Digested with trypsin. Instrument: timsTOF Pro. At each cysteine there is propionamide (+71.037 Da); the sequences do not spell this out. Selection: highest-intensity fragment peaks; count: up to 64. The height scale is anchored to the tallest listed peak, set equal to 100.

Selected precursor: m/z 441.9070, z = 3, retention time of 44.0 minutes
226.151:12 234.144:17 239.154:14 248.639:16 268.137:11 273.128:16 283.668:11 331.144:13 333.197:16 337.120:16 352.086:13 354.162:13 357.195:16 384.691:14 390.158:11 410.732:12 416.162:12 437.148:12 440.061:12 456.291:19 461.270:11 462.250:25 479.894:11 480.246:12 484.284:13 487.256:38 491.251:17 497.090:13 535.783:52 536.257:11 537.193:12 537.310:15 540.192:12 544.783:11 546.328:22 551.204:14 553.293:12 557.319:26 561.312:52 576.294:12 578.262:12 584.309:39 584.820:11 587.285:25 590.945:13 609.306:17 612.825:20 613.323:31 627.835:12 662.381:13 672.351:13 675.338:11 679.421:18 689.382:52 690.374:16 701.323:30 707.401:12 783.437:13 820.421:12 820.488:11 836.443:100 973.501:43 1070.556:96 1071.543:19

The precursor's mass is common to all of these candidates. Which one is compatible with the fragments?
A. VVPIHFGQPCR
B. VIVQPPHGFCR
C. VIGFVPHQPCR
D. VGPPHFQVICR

Option D.

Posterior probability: 99%
Annotation:
226.151 → a3+
333.197 → b4-H2O+
462.250 → y3+
487.256 → y7++
535.783 → y8++
561.312 → y4+
584.309 → y9++
612.825 → y10++
672.351 → y5-NH3+
689.382 → y5+
836.443 → y6+
973.501 → y7+
1070.556 → y8+